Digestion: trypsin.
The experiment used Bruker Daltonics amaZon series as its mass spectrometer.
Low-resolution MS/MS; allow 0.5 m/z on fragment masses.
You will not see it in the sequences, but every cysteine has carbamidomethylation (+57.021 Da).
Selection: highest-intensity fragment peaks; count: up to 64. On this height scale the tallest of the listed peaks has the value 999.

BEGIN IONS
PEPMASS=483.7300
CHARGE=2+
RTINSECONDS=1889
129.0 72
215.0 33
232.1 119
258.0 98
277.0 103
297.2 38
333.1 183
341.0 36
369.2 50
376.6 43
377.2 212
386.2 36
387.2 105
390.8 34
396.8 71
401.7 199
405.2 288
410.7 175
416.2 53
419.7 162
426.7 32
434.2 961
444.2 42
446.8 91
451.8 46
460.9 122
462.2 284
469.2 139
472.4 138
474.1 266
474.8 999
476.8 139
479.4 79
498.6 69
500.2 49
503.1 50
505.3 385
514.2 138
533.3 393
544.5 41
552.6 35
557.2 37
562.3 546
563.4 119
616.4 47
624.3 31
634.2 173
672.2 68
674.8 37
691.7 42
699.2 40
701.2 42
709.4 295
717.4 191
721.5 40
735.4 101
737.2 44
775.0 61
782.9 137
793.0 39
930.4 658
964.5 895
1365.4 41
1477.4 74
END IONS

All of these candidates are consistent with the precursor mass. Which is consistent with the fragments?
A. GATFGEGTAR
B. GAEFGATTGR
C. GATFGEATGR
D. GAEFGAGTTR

Option B.

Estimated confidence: 0.99
Assignments: 129.0 b2, 232.1 y2, 258.0 b3, 333.1 y3, 377.2 a4, 387.2 b4-H2O, 405.2 b4, 410.7 y8-H2O++, 416.2 y4-H2O, 419.7 y8++, 434.2 y4, 444.2 b5-H2O, 462.2 b5, 474.8 precursor-H2O++, 505.3 y5, 533.3 b6, 562.3 y6, 563.4 y6 13C, 616.4 b7-H2O, 634.2 b7, 709.4 y7, 717.4 b8-H2O, 735.4 b8